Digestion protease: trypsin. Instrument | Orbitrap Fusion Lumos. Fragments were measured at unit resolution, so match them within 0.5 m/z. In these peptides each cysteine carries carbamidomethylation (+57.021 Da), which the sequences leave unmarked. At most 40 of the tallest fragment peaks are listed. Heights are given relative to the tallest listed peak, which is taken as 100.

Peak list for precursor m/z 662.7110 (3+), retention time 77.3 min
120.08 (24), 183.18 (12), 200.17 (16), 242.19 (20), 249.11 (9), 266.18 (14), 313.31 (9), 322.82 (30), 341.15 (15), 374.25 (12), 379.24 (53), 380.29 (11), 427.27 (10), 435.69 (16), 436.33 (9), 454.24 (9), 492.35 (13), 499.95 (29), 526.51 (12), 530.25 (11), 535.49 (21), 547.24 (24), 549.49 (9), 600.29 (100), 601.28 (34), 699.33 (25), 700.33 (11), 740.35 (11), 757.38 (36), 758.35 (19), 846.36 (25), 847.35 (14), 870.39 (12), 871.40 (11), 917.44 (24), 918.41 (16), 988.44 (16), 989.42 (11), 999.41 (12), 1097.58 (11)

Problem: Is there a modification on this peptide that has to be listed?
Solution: No, there is none to report.

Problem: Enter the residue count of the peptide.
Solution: Its length is 18 residues.

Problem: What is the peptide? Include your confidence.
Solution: QHIPAPILQAAFVPENLK (confident, 99%)

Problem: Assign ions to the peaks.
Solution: 600.29 [y5], 379.24 [b3 or b7 2+], 757.38 [b7], 601.28 [y5 isotope], 322.82 [b6 2+], 499.95 [b9 2+], 846.36 [y7], 699.33 [y6], 547.24 [b5], 917.44 [y8], 120.08 [Imm-F], 535.49 [b10 2+], 242.19 [y2-H2O], 758.35 [b7 isotope], 918.41 [y8 isotope], 988.44 [y9], 435.69 [b8 2+], 847.35 [y7 isotope], 266.18 [b2], 374.25 [y3], 870.39 [b8], 700.33 [y6 isotope], 530.25 [b5-NH3], 740.35 [b7-NH3], 989.42 [y9 isotope], 249.11 [b2-NH3]

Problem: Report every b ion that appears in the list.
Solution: b2, b5, b6, b7, b8, b9 and b10.

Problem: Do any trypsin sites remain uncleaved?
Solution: Zero missed sites.

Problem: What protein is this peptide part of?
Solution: Uncharacterized protein (SPN3US_0008, G5DEA1), residues 13 to 30.

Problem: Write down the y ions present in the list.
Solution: y3, y5, y6, y7, y8 and y9.